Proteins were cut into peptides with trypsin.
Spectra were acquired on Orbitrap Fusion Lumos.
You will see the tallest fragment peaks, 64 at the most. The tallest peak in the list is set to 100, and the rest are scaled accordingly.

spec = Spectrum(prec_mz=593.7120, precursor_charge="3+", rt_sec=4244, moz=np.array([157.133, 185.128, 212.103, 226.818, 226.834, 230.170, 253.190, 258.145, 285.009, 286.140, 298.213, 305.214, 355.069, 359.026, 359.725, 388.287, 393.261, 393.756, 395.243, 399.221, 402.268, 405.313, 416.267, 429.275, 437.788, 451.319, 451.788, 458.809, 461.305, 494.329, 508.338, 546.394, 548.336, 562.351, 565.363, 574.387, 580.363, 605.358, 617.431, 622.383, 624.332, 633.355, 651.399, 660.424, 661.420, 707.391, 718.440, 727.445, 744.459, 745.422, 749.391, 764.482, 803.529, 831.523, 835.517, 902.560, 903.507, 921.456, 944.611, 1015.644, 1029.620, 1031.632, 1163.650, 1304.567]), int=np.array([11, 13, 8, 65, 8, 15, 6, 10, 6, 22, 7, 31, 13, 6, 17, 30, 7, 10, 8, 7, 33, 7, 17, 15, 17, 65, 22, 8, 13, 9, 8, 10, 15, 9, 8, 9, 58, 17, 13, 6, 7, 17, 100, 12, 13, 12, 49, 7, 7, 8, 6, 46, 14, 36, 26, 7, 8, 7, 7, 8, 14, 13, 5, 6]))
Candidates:
* LK(tmtpro)DGLLAIAEK(tmtpro) - 0.99
Monoisotopic mass: 1778.1163 Da | Matched intensity: 54% | Bonds covered: 9 of 10 | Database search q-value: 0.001 | Neutral mass: 1778.114 Da | Order not shown by the fragments: L1-K2
Annotated peaks:
ion	m/z
y3	651.399
y1	451.319
y2	580.363
b4	718.440
y4	764.482
b5	831.523
whole tag	305.214
y5	835.517
int DGL	286.140
b5^2	416.267
b4^2	359.725
int K(tmtpro)DG	605.358
int K(tmtpro)D	548.336
a5	803.529
b3	661.420
int LA	185.128
int LA-CO	157.133
b2	546.394
y2-H2O	562.351
b7	1015.644
int LLA	298.213
b6	944.611
int DGLL	399.221